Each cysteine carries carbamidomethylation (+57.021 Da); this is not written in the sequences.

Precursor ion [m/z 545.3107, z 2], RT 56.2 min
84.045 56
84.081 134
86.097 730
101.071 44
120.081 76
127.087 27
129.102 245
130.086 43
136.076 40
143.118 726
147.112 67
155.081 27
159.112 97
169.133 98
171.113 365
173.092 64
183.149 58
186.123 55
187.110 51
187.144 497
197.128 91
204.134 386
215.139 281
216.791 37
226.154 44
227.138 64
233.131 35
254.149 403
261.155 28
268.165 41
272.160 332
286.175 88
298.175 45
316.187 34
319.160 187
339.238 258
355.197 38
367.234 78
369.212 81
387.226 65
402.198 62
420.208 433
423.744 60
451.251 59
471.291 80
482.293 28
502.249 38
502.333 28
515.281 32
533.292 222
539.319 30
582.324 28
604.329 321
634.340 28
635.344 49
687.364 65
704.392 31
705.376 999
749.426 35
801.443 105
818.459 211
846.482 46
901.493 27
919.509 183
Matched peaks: 147.112 = y1+ +K; 204.134 = y2+ +G; 319.160 = y3+ +D; 420.208 = y4+ +T; 533.292 = y5+ +I; 604.329 = y6+ +A; 705.376 = y7+ +T; 818.459 = y8+ +I; 919.509 = y9+ +T; 171.113 = b2+ +GL; 272.160 = b3+ +T; 129.102 = y1-H2O+; 130.086 = y1-NH3+; 186.123 = y2-H2O+; 187.110 = y2-NH3+; 402.198 = y4-H2O+; 515.281 = y5-H2O+; 687.364 = y7-H2O+; 901.493 = y9-H2O+; 451.251 = y9-H2O++; 254.149 = b3-H2O+; 367.234 = b4-H2O+; 539.319 = b6-H2O+; 143.118 = a2+; 155.081 = internal TA-H2O; 173.092 = internal TA; 187.144 = internal LT-CO; 197.128 = internal LT-H2O; 215.139 = internal LT; 268.165 = internal ITA-H2O; 286.175 = internal ITA; 298.175 = internal TIT-H2O; 316.187 = internal TIT; 387.226 = internal TITA; 84.081 = immonium K-NH3; 86.097 = immonium L/I
Top candidate: GLTITAITDGK 0.99
Modifications: none | Chemical formula: C47H84N12O17 | Precursor error: -0.8 ppm | Share of listed intensity explained: 82% | Backbone bonds with an ion: 9 of 10 | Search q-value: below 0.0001 | Source protein: DNA-directed RNA polymerase subunit beta' (rpoC, Q8DS47) | Residues: 824-834 | Species: Streptococcus mutans | Order not fixed by the main ion series: G1-L2

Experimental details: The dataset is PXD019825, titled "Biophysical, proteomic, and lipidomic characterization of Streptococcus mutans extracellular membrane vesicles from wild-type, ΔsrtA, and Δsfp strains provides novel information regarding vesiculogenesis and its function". Species sampled: Streptococcus mutans serotype C. Recorded for this sample: material: cytoplasmic membrane; medium: Terleckyj defined medium; genotype: srtA deletion. The digestion used trypsin. The measurements were made on Q Exactive HF.